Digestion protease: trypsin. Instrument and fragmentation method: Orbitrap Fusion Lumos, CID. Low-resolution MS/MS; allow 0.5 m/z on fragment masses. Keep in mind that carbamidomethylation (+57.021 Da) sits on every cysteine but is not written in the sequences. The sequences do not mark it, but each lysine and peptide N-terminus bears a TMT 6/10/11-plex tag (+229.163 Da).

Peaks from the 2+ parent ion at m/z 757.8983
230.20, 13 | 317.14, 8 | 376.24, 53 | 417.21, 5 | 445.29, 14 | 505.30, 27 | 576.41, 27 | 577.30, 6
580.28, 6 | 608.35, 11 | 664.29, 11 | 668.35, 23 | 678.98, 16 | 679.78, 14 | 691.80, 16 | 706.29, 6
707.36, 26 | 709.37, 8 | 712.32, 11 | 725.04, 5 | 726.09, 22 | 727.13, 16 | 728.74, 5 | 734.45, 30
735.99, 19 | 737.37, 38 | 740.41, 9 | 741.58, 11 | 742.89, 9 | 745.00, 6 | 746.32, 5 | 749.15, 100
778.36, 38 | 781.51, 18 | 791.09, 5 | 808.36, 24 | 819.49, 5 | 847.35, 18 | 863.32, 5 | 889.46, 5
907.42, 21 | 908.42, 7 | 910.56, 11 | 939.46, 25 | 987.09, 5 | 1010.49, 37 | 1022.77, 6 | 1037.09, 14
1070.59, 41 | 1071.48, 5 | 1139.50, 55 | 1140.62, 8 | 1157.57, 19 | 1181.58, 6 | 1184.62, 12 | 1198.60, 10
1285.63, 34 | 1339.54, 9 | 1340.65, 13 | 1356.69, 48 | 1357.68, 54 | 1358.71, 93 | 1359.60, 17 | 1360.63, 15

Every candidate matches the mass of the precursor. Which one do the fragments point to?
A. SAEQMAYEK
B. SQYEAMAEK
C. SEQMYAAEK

Candidate B: SQYEAMAEK.

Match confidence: 0.99
Fragment annotation:
| m/z | ion |
|---|---|
| 376.24 | y1 |
| 505.30 | y2 |
| 576.41 | y3 |
| 707.36 | y4 |
| 778.36 | y5 |
| 907.42 | y6 |
| 1070.59 | y7 |
| 1198.60 | y8 |
| 317.14 | b1 |
| 445.29 | b2 |
| 608.35 | b3 |
| 737.37 | b4 |
| 808.36 | b5 |
| 939.46 | b6 |
| 1010.49 | b7 |
| 1139.50 | b8 |
| 889.46 | y6-H2O |
| 1181.58 | y8-NH3 |
| 417.21 | a2 |
| 580.28 | a3 |
| 709.37 | a4 |
| 749.15 | prec-H2O++ |
| 577.30 | y3 M+1 |
| 908.42 | y6 M+1 |
| 1071.48 | y7 M+1 |
| 1140.62 | b8 M+1 |